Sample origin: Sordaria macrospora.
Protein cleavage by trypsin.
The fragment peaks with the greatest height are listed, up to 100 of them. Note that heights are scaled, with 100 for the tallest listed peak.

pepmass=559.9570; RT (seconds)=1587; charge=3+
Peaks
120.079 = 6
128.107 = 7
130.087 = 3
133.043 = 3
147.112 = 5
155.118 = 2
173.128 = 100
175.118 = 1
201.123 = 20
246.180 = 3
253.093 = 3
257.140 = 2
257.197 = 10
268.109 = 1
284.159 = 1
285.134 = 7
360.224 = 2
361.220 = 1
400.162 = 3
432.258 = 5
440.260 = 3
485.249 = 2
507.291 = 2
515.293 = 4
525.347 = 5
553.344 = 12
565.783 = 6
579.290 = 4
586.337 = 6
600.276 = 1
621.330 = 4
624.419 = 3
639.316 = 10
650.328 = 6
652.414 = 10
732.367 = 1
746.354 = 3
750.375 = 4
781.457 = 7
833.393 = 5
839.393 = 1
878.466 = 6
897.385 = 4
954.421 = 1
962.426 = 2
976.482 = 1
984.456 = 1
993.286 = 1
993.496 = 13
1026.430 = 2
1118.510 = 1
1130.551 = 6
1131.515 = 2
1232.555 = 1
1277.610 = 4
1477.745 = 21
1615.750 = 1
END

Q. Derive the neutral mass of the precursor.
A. M = (m/z − 1.00728) × 3 = 1676.849 Da.

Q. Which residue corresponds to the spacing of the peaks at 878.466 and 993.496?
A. It works out to 115.030, which fits aspartate (D) (residue mass 115.027).

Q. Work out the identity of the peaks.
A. 147.112 -> y1+, 246.180 -> y2+, 360.224 -> y3+, 507.291 -> y4+, 621.330 -> y5+, 750.375 -> y6+, 878.466 -> y7+, 993.496 -> y8+, 1130.551 -> y9+, 565.783 -> y9++, 1277.610 -> y10+, 639.316 -> y10++, 1477.745 -> y12+, 201.123 -> b2+, 130.087 -> y1-NH3+, 732.367 -> y6-H2O+, 976.482 -> y8-NH3+, 284.159 -> b3-H2O+, 173.128 -> a2+, 253.093 -> internal HD, 257.140 -> internal FH-CO, 285.134 -> internal FH, 400.162 -> internal FHD, 485.249 -> internal TVFH, 120.079 -> imm. F

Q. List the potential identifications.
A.
  TVTVFHDKENFNVK (0.99)
Likely interfering peptide: RPVSIVESC(cam)AM(ox)ASVR, charge 3, m/z 559.95; its peaks: 175.118 -> y1+, 361.220 -> y3+, 432.258 -> y4+, 440.260 -> b4+, 553.344 -> b5+, 579.290 -> y5+, 650.328 -> y6+, 652.414 -> b6+, 781.457 -> b7+, 897.385 -> y8+, 1026.430 -> y9+